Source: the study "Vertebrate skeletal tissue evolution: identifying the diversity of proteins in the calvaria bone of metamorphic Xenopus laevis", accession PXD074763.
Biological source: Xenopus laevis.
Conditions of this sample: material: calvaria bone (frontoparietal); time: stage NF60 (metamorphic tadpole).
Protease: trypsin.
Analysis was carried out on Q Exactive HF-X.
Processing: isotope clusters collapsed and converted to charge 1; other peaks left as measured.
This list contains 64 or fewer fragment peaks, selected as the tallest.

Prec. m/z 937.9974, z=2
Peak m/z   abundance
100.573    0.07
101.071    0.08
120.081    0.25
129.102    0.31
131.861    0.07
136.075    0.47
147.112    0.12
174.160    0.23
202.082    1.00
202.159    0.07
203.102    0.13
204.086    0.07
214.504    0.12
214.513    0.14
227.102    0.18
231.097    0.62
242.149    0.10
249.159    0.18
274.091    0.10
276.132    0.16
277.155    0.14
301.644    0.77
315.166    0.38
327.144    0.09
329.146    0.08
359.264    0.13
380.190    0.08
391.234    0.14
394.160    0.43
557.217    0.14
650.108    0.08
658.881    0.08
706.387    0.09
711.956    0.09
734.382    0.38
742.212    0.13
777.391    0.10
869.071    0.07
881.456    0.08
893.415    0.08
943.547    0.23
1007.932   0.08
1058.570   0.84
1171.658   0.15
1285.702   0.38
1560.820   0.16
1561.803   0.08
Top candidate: SNIFQNLN[+0.9840]GAIDEVVLK
Assignment confidence: 99%
Precursor mass error: +0.9 ppm
Bond coverage: 8 of 16
Observed mass: 1873.980 Da
Fragment assignments: y1+ +K = 147.112 | y3+ +VL = 359.264 | y9+ = 943.547 | y10+ +N[+0.9840] = 1058.570 | y11+ +L = 1171.658 | y12+ +N = 1285.702 | y14+ +FQ = 1560.820 | b2+ +SN = 202.082 | b3+ +I = 315.166 | y1-H2O+ = 129.102 | GAI internal = 242.149 | Imm-Q = 101.071 | Imm-F = 120.081